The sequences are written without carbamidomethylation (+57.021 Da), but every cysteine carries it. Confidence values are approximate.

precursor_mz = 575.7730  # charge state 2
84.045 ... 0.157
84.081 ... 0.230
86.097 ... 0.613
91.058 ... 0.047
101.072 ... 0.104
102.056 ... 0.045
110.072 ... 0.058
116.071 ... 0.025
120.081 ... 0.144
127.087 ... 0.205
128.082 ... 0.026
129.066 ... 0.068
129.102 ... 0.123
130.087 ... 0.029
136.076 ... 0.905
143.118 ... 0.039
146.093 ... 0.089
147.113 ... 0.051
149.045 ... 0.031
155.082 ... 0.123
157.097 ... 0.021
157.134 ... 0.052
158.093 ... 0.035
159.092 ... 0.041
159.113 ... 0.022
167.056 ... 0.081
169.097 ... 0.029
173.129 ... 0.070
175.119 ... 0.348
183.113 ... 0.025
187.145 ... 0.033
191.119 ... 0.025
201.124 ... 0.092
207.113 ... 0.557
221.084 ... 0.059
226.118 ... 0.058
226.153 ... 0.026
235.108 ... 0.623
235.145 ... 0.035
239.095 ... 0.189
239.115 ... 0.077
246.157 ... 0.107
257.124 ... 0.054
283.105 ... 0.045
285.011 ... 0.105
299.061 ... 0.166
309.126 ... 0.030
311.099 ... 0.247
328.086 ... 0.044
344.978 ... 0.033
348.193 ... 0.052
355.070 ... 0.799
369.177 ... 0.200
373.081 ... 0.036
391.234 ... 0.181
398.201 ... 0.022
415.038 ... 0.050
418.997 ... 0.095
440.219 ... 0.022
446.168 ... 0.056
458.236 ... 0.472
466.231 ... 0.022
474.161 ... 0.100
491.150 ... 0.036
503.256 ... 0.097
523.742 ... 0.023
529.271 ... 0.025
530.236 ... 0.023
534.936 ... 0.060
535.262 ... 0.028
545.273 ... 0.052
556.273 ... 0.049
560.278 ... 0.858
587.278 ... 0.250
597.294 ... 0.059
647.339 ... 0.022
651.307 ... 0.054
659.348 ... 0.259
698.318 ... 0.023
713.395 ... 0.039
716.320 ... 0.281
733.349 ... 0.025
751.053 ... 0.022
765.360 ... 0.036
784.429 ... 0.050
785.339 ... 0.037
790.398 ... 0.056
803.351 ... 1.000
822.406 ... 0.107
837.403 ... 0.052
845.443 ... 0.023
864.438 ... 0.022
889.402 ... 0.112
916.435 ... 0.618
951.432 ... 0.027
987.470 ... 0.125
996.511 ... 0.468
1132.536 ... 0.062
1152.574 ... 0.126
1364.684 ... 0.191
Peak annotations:
mz,ion
175.119,y(1)
458.236,y(4)
587.278,y(5)
716.320,y(6)
803.351,y(7)
916.435,y(8)
987.470,y(9)
235.108,b(2)
348.193,b(3)
158.093,y(1)-NH3
785.339,y(7)-H2O
207.113,a(2)
169.097,PA internal
173.129,LS-CO internal
183.113,LS-H2O internal
201.124,LS internal
84.045,immonium E-H2O
86.097,immonium L/I
102.056,immonium E
136.076,immonium Y
First choice: YALSEEPADR (confidence 99%)
Modifications: none | Elemental formula: C49H75N13O19 | Theoretical neutral mass: 1149.5302 Da | Cleavages seen: 7 of 9 | Order not shown by the fragments: P7-D9

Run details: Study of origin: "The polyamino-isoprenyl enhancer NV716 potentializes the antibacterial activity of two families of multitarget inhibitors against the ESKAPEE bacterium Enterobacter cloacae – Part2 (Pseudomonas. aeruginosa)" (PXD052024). Organism: Pseudomonas aeruginosa BWHPSA046. Recorded for this sample: strain: PAO1; material: total cell lysate; extract: streptavidin enrichment of desthiobiotin-clicked proteins. The sample was digested using trypsin. MS used: Q Exactive Plus. The peak lists were processed by MaxQuant, which moves fragments of known charge to their 1+ m/z.